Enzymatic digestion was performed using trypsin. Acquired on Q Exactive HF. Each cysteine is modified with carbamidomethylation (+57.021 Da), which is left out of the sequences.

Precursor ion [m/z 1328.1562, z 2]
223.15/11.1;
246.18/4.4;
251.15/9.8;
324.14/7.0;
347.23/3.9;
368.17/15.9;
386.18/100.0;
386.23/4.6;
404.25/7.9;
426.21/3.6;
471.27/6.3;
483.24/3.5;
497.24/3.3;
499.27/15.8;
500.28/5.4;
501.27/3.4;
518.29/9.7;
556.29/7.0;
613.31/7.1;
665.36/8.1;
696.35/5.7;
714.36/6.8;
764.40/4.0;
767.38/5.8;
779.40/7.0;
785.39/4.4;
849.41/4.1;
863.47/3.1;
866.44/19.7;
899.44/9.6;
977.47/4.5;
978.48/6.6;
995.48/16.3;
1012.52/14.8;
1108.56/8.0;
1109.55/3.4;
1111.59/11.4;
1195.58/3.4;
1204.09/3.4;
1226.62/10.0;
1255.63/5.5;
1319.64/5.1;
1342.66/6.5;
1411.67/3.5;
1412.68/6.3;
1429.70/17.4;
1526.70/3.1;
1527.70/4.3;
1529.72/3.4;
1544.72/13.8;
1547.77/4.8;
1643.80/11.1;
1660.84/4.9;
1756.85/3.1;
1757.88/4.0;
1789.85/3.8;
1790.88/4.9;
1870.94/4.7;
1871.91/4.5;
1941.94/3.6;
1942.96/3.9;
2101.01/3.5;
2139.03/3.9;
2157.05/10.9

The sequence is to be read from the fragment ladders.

The neutral mass is 2654.298 Da for the 2+ precursor at m/z 1328.1562.

y ladder as read from the C-terminus, with water plus a proton (19.018) as the base:
y2 246.18: +227.16 = a mass that would fit K + V
y3 347.23: +101.05 = T
y4 404.25: +57.02 = G
y5 518.29: +114.04 = N
y6 665.36: +147.07 = F
y7 779.40: +114.04 = N
y8 866.44: +87.04 = S
y9 995.48: +129.04 = E
y10 1108.56: +113.08 = L/I
y11 1255.63: +147.07 = F
y12 1342.66: +87.03 = S
y13 1429.70: +87.04 = S
y14 1544.72: +115.02 = D
y15 1643.80: +99.08 = V
y17 1870.94: +227.14 = a mass that would fit A + R, or L/I + N, or Q + V
From the final y ion to the full peptide (MH+): 784.37 = a gap, not read here

b ions read from the N-terminal end; the starting point is a proton (1.007):
b? 386.18: +385.17 = a gap, not read here
b? 499.27: +113.09 = L/I
b? 556.29: +57.02 = G
b? 613.31: +57.02 = G
b? 714.36: +101.05 = T
b? 785.39: +71.03 = A
b? 899.44: +114.05 = N
b? 1012.52: +113.08 = L/I
b? 1111.59: +99.07 = V
b? 1226.62: +115.03 = D
b? 1547.77: +321.15 = a gap, not read here
b? 1660.84: +113.07 = L/I

These singly charged ions give only part of the sequence: <gap 385.17>LGGTANLVDSSFLESNFNGT<gap 227.16>. L stands for leucine or isoleucine, which have the same mass.

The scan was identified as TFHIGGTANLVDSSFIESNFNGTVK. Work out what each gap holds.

385.17 = TFH (calculated 385.175)
227.16 = VK (calculated 227.163)
Peptide mass: 2654.298 Da (calculated).

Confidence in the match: high, 99%
Fragment ions: 246.18 -> y_2, 347.23 -> y_3, 404.25 -> y_4, 518.29 -> y_5, 665.36 -> y_6, 779.40 -> y_7, 866.44 -> y_8, 995.48 -> y_9, 1108.56 -> y_10, 1255.63 -> y_11, 1342.66 -> y_12, 1429.70 -> y_13, 1544.72 -> y_14, 1643.80 -> y_15, 1870.94 -> y_17, 1941.94 -> y_18, 2157.05 -> y_21, 1204.09 -> y_23++, 386.18 -> b_3, 499.27 -> b_4, 556.29 -> b_5, 613.31 -> b_6, 714.36 -> b_7, 785.39 -> b_8, 899.44 -> b_9, 1012.52 -> b_10, 1111.59 -> b_11, 1226.62 -> b_12, 1547.77 -> b_15, 1660.84 -> b_16, 386.23 -> y_4-H2O, 500.28 -> y_5-H2O, 501.27 -> y_5-NH3, 849.41 -> y_8-NH3, 977.47 -> y_9-H2O, 1411.67 -> y_13-H2O, 1412.68 -> y_13-NH3, 1526.70 -> y_14-H2O, 1527.70 -> y_14-NH3, 2139.03 -> y_21-H2O, 1195.58 -> y_23-NH3++, 368.17 -> b_3-H2O, 696.35 -> b_7-H2O, 767.38 -> b_8-H2O, 471.27 -> a_4, 1319.64 -> precursor-NH3++, 223.15 -> int(HI-CO), 251.15 -> int(HI)